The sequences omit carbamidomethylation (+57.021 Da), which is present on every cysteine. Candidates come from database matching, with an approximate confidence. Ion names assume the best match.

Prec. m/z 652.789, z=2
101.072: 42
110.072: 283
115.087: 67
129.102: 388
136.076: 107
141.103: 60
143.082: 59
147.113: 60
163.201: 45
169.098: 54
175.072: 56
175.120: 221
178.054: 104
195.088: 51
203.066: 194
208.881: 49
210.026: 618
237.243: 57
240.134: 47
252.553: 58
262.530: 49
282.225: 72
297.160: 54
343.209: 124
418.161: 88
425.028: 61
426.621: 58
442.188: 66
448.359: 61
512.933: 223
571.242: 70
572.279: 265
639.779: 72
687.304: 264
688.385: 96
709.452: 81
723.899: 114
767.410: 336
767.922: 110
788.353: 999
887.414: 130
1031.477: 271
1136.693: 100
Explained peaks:
175.120	y1 +R
343.209	y3 +AP
572.279	y6 +GGD
687.304	y7 +D
788.353	y8 +T
887.414	y9 +V
1031.477	y11 +GS
203.066	b2 +SD
418.161	b5 +AGS
175.072	a2
141.103	AP-CO internal
169.098	AP internal
Leading candidate: SDAGSVTDGGDAPR
ID confidence: 99%
Molecular formula: C50H81N17O24 | Theoretical neutral mass: 1303.5640 Da | Bonds covered: 8 of 13 | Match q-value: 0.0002 | Residues whose order the peaks leave open: S1-D2, G4-S5, G9-D11, A12-P13

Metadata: Origin (species): Acanthamoeba castellanii str. Neff. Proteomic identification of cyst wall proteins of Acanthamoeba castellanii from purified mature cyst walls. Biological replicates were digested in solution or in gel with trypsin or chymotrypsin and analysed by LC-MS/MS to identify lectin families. The sample: strain: Neff; material: purified mature cyst walls. Digestion: trypsin.